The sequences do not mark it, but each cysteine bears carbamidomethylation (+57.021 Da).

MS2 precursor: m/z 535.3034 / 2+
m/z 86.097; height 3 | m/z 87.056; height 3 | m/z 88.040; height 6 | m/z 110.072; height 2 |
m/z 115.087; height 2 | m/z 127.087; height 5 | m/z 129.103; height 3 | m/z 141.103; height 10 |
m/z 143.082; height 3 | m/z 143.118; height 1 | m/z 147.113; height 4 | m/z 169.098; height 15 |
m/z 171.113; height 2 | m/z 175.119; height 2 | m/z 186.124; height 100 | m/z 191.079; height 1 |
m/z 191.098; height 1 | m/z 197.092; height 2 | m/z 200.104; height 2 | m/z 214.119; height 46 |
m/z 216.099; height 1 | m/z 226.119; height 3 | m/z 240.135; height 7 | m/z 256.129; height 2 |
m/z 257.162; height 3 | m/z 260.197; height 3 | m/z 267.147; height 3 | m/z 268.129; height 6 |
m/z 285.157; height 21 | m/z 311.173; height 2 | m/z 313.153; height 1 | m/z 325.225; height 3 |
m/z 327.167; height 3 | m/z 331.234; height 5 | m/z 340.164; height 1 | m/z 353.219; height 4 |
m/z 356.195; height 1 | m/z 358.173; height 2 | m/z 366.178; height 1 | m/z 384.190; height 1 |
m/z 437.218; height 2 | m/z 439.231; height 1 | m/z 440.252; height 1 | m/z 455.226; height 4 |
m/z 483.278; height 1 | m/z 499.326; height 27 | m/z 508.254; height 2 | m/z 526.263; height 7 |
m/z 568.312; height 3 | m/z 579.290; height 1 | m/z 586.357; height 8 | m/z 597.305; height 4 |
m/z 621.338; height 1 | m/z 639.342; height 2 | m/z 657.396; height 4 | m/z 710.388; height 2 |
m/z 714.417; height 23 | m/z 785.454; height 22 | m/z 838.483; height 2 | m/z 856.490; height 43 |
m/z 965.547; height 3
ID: NVAAGASPAALK
Estimated probability: 99%
Molecular formula: C46H80N14O15
Calculated monoisotopic mass: 1068.5928 Da
Precursor mass error: -0.5 ppm
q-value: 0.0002
From protein: Chaperonin GroEL (groL2, A0ABY3Z609)
Protein positions: 105-116
Species: Streptomyces rimosus
Stretches of unproven order: N1-V2, P8-A9
Fragment ions: 86.097 = Imm-L/I, 87.056 = a1, 115.087 = AA-CO internal, 129.103 = y1-H2O, 141.103 = PA-CO internal, 143.082 = AA internal, 143.118 = VA-CO internal, 147.113 = y1, 169.098 = PA internal, 171.113 = VA internal, 186.124 = a2, 197.092 = b2-NH3, 200.104 = AAG internal, 214.119 = b2, 216.099 = GAS internal, 240.135 = PAA internal, 256.129 = ASP internal, 257.162 = a3, 260.197 = y2, 267.147 = b3-H2O, 268.129 = b3-NH3, 285.157 = b3, 313.153 = GASP internal, 327.167 = ASPA internal, 331.234 = y3, 353.219 = PAAL internal, 356.195 = b4, 499.326 = y5, 586.357 = y6, 657.396 = y7, 714.417 = y8, 785.454 = y9, 838.483 = y10-H2O, 856.490 = y10

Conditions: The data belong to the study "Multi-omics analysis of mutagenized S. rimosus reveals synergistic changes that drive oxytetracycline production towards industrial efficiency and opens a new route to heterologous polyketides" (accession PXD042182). The sample comes from Streptomyces rimosus subsp. rimosus. Experimental condition: material: cells. enzyme=trypsin. Tandem mass spectra were obtained on Q Exactive HF. Peaks come from MaxQuant's processed lists, in which most multiply charged fragments are given as 1+.